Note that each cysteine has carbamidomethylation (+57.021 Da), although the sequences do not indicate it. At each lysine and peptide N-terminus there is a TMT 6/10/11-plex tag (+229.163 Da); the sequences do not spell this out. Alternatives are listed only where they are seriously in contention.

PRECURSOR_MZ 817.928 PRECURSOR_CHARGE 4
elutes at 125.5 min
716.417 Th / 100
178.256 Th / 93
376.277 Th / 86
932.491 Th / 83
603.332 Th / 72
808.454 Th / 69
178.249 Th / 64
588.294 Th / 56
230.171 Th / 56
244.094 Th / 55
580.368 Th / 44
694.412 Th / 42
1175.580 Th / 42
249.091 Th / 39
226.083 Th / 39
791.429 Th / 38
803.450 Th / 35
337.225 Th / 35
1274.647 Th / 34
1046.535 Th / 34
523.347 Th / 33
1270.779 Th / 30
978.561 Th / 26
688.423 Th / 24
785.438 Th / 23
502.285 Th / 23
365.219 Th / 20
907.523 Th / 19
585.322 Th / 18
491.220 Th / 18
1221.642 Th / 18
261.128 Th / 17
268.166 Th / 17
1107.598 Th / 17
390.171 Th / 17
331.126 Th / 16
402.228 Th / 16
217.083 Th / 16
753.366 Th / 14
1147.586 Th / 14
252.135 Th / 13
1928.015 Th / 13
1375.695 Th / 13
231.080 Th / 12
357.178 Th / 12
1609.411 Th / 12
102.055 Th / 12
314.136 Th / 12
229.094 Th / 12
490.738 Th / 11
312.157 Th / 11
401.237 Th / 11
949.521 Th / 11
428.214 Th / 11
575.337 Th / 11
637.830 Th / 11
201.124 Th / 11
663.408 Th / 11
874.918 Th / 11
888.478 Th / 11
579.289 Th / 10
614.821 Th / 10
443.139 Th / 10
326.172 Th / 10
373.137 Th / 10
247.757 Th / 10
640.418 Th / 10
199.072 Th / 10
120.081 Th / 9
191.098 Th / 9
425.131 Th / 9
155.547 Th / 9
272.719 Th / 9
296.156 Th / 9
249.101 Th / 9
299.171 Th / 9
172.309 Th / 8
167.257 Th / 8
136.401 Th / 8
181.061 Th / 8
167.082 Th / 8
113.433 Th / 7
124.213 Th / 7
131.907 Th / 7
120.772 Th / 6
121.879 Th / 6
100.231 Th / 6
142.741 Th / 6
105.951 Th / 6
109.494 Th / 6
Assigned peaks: 716.417 b6 | 376.277 y1 | 932.491 b8 | 603.332 b5 | 808.454 y5 | 230.171 whole tag | 244.094 int. EN | 580.368 y3 | 694.412 y4 | 1175.580 b10 | 249.091 int. TM(+15.99) | 226.083 int. EN-H2O | 791.429 y5-NH3 | 803.450 b7 | 1274.647 b11 | 1046.535 b9 | 523.347 y2 | 978.561 y7 | 688.423 a6 | 785.438 b7-H2O | 502.285 b4 | 907.523 y6 | 585.322 b5-H2O | 491.220 int. TM(+15.99)LE | 1221.642 y9 | 261.128 int. M(+15.99)L | 1107.598 y8 | 390.171 int. M(+15.99)LE | 331.126 int. SEN | 217.083 int. SE | 1147.586 a10 | 1375.695 b12 | 231.080 int. TM(+15.99)-H2O | 357.178 int. LNE | 102.055 imm(E) | 229.094 int. NN | 401.237 b3 | 428.214 int. ALNE | 575.337 a5 | 201.124 int. LS | 373.137 int. ENE | 199.072 int. SE-H2O | 120.081 imm(F) | 299.171 int. ALN
Possible sequences: {"GGGTTLSENEVTM(+15.99)LEVALNEAVNNGFK": "99%"}
Elemental formula: C134[13C]8H232N34[15N]2O49S
Protein: Putative anti-sigma regulatory factor, serine/threonine protein kinase (Dhaf_4432, B8FVN5)
Residues: 35-61
Species: Desulfitobacterium hafniense
Order not fixed by the main ion series: G1-G3, M13-L18

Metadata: Sample organism: Desulfitobacterium hafniense DCB-2. Sample conditions: strain: DCB-2; material: cells; extract: OFF-Gel peptide fraction; fraction: 01. Digestion was done with trypsin. The mass spectrometer used was Orbitrap Fusion Lumos, with HCD as the fragmentation method.